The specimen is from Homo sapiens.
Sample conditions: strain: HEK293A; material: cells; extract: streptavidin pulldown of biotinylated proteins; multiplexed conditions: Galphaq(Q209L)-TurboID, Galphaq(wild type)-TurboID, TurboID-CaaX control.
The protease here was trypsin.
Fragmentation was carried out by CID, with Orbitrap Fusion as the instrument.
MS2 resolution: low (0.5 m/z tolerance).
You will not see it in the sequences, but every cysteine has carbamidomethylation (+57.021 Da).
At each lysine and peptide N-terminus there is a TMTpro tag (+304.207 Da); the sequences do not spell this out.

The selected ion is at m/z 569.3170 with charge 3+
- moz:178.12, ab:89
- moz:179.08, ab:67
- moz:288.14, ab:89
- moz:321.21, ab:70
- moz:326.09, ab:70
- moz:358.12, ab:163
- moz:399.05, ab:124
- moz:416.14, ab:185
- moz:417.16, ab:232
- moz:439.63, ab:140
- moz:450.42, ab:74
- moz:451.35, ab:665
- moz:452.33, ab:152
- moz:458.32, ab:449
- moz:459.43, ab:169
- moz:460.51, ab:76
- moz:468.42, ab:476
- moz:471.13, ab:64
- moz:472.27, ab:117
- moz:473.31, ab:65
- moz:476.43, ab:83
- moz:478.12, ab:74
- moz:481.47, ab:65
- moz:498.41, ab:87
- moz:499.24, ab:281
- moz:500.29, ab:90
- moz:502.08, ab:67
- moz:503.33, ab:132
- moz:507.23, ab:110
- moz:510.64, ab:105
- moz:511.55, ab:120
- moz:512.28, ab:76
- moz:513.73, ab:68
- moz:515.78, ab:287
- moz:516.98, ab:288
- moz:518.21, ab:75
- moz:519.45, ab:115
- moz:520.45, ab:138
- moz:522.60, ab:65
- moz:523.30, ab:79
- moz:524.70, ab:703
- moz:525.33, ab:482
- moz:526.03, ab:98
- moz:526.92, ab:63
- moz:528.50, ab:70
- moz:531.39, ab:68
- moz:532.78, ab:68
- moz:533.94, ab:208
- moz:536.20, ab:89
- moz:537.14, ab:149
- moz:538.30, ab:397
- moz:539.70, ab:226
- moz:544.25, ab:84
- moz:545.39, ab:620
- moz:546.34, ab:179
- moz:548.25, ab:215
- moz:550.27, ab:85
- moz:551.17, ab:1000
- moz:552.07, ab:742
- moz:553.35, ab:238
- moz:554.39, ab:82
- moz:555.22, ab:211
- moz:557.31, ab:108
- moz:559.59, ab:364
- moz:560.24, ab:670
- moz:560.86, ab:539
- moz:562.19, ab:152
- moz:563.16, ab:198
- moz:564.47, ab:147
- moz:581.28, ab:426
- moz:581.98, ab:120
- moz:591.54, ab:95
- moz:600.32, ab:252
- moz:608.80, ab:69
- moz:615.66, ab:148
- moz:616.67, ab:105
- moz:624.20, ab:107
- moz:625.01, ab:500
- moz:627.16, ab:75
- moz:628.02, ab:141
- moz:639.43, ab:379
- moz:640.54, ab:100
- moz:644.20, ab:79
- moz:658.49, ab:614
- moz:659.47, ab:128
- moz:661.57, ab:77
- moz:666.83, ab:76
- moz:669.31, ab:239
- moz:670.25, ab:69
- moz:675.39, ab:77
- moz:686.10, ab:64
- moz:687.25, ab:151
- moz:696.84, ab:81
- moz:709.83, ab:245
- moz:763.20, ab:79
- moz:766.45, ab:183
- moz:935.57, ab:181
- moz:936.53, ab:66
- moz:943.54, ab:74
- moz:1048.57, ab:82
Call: TNDQDGLISGILR 0.90
Mods: only the fixed ones
Molecular formula: C66[13C]7H125N19[15N]2O25
Error: -2.3 ppm
Explained intensity: 29%
Bonds covered: 8 of 12
Species: Homo sapiens
Neutral mass: 1704.929 Da
Order not shown by the fragments: T1-N2, D3-Q4, D5-G6, G10-I11
Fragment annotation: 288.14 y2; 458.32 y4; 459.43 y4 M+1; 468.42 b6^2; 472.27 y9^2; 503.33 b2-NH3; 520.45 b2; 524.70 b7^2; 545.39 y5; 546.34 y5 M+1; 581.28 b8^2; 625.01 b9^2; 658.49 y6; 659.47 y6 M+1; 709.83 b11^2; 766.45 b12^2; 935.57 b6; 936.53 b6 M+1; 943.54 y9; 1048.57 b7